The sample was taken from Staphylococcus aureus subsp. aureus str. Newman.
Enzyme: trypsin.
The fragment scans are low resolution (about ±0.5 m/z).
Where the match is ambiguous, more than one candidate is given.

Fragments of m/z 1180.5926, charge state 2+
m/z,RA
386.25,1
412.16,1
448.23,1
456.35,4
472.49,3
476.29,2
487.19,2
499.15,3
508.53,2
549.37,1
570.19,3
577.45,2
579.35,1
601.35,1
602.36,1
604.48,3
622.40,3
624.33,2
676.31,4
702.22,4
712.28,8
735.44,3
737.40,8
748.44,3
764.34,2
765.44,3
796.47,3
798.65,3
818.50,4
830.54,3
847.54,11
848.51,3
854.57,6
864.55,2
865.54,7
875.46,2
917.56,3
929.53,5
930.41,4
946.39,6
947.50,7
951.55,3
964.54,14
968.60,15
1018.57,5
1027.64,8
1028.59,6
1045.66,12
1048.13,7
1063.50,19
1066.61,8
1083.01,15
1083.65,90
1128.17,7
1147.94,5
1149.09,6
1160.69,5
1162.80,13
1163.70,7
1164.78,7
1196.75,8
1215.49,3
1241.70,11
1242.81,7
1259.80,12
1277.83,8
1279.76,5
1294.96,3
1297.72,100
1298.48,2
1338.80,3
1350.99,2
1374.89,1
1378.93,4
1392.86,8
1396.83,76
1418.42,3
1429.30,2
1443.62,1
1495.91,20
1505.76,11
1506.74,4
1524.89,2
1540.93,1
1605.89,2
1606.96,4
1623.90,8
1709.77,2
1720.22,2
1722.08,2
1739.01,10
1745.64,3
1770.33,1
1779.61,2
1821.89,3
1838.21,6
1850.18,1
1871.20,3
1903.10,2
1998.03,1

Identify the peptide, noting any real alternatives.
TYSGNVDQVVTIDNQQSALTAK(+8.01)
Posterior probability: 99%

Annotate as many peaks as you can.
b6-18: 604.48
b6: 622.40
b7: 737.40
b8-18: 847.54
y8: 854.57
b8: 865.54
b9-17: 947.50
y9-17: 951.55
b9: 964.54
y9: 968.60
b10-18: 1045.66
b10: 1063.50
y10-17: 1066.61
y10: 1083.65
b11: 1164.78
y11: 1196.75
b12-18: 1259.80
b12: 1277.83
y12-18: 1279.76
y12: 1297.72
y13-18: 1378.93
b13: 1392.86
y13: 1396.83
y14: 1495.91
y15: 1623.90
y16: 1739.01
y17: 1838.21

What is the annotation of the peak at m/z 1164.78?
The signal at m/z 1164.78 is annotated b11: the first 11 residues (TYSGNVDQVVT), charge 1+.

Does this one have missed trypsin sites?
No missed sites.